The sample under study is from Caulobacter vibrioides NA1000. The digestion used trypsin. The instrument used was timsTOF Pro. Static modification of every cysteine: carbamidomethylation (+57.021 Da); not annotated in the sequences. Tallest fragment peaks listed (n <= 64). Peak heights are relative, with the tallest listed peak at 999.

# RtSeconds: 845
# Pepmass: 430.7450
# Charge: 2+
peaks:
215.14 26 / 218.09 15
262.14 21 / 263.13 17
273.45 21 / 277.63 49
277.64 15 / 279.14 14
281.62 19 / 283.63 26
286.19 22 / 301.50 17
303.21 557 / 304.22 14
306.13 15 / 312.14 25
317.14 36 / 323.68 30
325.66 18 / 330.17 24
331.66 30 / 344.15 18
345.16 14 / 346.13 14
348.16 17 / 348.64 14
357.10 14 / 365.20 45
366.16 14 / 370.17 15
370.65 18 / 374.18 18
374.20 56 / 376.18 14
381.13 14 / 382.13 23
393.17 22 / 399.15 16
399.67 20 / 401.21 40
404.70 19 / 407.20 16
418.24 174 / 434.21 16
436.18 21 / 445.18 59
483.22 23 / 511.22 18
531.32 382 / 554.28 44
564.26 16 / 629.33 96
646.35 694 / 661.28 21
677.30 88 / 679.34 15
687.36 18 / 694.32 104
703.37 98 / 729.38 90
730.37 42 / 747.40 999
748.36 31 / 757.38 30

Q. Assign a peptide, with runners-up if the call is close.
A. ITDLDKR
Match probability: 0.98

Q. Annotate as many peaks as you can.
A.
747.40: y6
646.35: y5
303.21: y2
531.32: y4
418.24: y3
629.33: y5-NH3
729.38: y6-H2O
374.20: y6 2+
365.20: y6-H2O 2+
730.37: y6-NH3
401.21: y3-NH3
323.68: y5 2+
215.14: b2
330.17: b3
286.19: y2-NH3

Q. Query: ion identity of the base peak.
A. The peak at m/z 747.40 is y6: the last 6 residues (TDLDKR), charge 1+.

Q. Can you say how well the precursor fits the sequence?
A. The error is -1.0 ppm, given a calculated m/z of 430.7454.

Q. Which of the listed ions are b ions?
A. b2 and b3.

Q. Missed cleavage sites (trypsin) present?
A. The count is 1, after K6.